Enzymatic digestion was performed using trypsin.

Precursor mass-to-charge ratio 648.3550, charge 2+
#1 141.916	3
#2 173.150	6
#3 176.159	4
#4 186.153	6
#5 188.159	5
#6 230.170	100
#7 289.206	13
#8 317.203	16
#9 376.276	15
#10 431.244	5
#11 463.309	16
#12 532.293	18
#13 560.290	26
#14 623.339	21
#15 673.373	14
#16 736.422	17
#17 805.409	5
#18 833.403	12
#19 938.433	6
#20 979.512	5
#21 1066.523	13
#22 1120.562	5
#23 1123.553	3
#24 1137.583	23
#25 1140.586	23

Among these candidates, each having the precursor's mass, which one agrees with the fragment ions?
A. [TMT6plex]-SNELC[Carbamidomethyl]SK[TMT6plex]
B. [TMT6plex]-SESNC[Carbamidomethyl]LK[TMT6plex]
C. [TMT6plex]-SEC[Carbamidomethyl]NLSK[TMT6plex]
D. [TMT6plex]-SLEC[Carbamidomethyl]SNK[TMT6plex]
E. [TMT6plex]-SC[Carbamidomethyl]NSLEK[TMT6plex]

A, namely [TMT6plex]-SNELC[Carbamidomethyl]SK[TMT6plex]. Series b and y, matched ions: 10 for A, 3 for B, 5 for C, 3 for D and 3 for E.

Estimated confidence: 99%
Peak assignments: 230.170 is whole tag; 289.206 is a1; 317.203 is b1; 376.276 is y1; 431.244 is b2; 463.309 is y2; 532.293 is a3; 560.290 is b3; 623.339 is y3; 673.373 is b4; 736.422 is y4; 805.409 is a5; 833.403 is b5; 979.512 is y6